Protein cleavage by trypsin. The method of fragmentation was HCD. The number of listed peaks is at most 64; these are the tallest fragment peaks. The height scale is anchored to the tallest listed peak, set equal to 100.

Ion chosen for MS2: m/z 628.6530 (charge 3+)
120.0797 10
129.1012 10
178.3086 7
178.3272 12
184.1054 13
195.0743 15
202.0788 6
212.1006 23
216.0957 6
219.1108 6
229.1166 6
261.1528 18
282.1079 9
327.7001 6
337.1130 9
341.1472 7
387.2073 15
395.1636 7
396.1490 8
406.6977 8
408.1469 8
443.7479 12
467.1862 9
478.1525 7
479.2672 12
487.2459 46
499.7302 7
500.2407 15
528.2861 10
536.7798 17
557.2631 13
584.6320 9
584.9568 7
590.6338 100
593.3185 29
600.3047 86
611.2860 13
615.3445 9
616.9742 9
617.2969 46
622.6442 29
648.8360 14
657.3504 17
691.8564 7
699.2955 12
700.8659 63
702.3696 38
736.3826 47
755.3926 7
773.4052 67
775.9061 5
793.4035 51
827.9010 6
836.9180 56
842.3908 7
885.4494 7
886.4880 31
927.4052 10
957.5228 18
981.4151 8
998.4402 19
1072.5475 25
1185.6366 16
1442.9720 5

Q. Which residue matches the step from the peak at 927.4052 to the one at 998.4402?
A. Measured gap 71.0350 versus residue mass 71.0371: a match to alanine (A).

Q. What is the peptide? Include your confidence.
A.
1. NPSNASQLDALASKPENK (0.99)

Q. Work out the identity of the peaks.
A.
129.1012  y1-H2O
184.1054  a2
195.0743  b2-NH3
202.0788  int. SN
212.1006  b2
216.0957  int. SQ
229.1166  int. LD
261.1528  y2
282.1079  b3-NH3
387.2073  y7++
395.1636  b4-H2O
396.1490  b4-NH3
443.7479  y8++
467.1862  b5-NH3
479.2672  y9++
487.2459  y4
536.7798  y10++
590.6338  y17+++
593.3185  y11++
615.3445  y5
622.6442  precursor-H2O+++
648.8360  y12-NH3++
657.3504  y12++
691.8564  y13-H2O++
699.2955  b7
700.8659  y13++
702.3696  y6
736.3826  y14++
755.3926  y7-H2O
773.4052  y7
793.4035  y15++
836.9180  y16++
885.4494  y17++
886.4880  y8
927.4052  b9
957.5228  y9
981.4151  b10-NH3
998.4402  b10
1072.5475  y10
1185.6366  y11